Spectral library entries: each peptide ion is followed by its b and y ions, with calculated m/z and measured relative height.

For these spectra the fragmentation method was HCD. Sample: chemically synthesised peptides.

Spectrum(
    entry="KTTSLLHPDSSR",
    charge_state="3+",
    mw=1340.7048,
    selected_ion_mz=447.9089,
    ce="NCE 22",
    mz=[230.150, 281.135, 349.183, 349.664, 391.232, 462.749, 464.210, 506.265, 556.788, 561.263, 607.312, 644.398, 698.322, 781.457],
    y=[2, 37, 5, 12, 33, 2, 2, 9, 49, 58, 100, 12, 7, 9],
    ann=["b2", "y5++", "y3", "y6++", "b7++", "y8++", "y4", "y9++", "y10++", "y5", "y11++", "b6", "y6", "b7"]
)

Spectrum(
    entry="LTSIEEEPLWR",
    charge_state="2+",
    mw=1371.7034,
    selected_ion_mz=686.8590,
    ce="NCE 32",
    mz=[175.119, 215.139, 302.171, 361.198, 415.255, 474.282, 536.277, 544.298, 571.335, 700.378, 829.420, 958.463, 1071.547, 1158.579, 1259.627],
    y=[16, 30, 8, 8, 1, 4, 2, 1, 78, 34, 57, 100, 24, 58, 8],
    ann=["y1", "b2", "b3", "y2", "b4", "y3", "y8++", "b5", "y4", "y5", "y6", "y7", "y8", "y9", "y10"]
)

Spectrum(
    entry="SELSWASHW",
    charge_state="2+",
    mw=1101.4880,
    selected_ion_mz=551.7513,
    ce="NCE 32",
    mz=[205.097, 217.082, 330.166, 342.156, 343.656, 417.198, 429.188, 500.225, 686.305, 773.337, 886.421],
    y=[13, 100, 12, 41, 2, 5, 25, 33, 35, 62, 39],
    ann=["y1", "b2", "b3", "y2", "y5++", "b4", "y3", "y4", "y5", "y6", "y7"]
)